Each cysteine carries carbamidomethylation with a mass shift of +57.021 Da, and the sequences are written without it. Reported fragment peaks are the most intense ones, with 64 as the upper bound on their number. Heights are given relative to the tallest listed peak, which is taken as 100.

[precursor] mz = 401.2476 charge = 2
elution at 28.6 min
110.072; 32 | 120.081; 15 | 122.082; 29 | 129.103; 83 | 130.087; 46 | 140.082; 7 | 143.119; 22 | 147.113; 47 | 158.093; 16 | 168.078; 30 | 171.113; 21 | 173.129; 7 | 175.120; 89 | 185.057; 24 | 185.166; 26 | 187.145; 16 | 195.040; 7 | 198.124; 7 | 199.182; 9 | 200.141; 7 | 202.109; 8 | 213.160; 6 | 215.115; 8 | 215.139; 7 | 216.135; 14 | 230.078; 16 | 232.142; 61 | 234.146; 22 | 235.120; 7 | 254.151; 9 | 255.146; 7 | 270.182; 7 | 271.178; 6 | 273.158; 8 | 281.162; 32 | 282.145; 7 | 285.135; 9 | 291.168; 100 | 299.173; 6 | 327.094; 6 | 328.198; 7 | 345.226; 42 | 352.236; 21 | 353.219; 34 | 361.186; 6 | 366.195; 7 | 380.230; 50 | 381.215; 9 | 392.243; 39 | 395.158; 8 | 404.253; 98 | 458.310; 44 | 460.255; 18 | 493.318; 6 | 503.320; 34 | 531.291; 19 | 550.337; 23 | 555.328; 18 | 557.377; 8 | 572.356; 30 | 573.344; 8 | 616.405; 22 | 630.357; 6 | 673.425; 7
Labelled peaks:
y(1)	147.113
y(2)	234.146
y(3)	291.168
y(4)	404.253
y(5)	503.320
y(6)	616.405
y(7)	673.425
b(3)	299.173
y(1)-H2O	129.103
y(1)-NH3	130.087
y(2)-H2O	216.135
y(3)-H2O	273.158
b(2)-H2O	168.078
b(3)-H2O	281.162
b(3)-NH3	282.145
b(4)-H2O	380.230
b(4)-NH3	381.215
b(5)-H2O	493.318
b(6)-H2O	550.337
a(2)	158.093
a(3)	271.178
precursor-H2O++	392.243
internal GL-CO	143.119
internal GL	171.113
internal LV-CO	185.166
internal LV	213.160
internal GLV	270.182
Candidate sequences:
* QGLVIGSK (confidence 99%)
Chemical formula: C35H64N10O11 | Calculated mass: 800.4756 Da | Precursor error: +6.3 ppm | Explained intensity: 54% | From protein: Intraflagellar transport protein 81 homolog (IFT81, Q8WYA0) | Location: 88-95 | Stretches of unproven order: none

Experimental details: Material from Homo sapiens was analysed. Peptides were generated by digestion with trypsin. Peptide fragmentation: HCD.